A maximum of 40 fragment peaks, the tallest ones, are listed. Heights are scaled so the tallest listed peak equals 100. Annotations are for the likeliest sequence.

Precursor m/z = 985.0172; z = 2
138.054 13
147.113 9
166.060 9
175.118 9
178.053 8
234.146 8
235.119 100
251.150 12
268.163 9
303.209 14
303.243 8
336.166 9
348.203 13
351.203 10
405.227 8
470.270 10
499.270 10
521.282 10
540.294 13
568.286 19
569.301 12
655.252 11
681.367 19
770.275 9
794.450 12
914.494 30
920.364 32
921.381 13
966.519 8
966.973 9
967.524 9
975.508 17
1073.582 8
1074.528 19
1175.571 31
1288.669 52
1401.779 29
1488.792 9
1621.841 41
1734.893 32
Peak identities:
175.118 → y1 +R
914.494 → y9
1074.528 → y10 +C[+57.0215]
1175.571 → y11 +T
1288.669 → y12 +L
1401.779 → y13 +I
1621.841 → y15 +GY
1734.893 → y16 +L
235.119 → b2 +PH
348.203 → b3 +L
405.227 → b4 +G
568.286 → b5 +Y
681.367 → b6 +I
794.450 → b7 +L
540.294 → a5
251.150 → int(HL)
Proposed peptide: PHLGYILTC[+57.0215]PSNLGTGLR [secure]
Mods: carbamidomethylation on C9 | Calculated monoisotopic mass: 1968.0251 Da | Error: -2.7 ppm | Share of listed intensity explained: 62% | Backbone bonds with an ion: 9 of 17 | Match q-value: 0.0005 | Protein match: Creatine kinase B-type (CKB, P12277) | Location: 275-292 | Organism: Homo sapiens | Specificity: one end was not made by the enzyme | Order not fixed by the main ion series: P1-H2, P10-L17

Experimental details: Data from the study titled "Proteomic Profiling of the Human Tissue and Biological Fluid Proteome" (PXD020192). The sample analysed here came from Homo sapiens. Recorded for this sample: material: frontal cortex; clinical group: normal. Peptides were produced with trypsin as the protease. Recorded with HCD fragmentation (instrument: Q Exactive HF).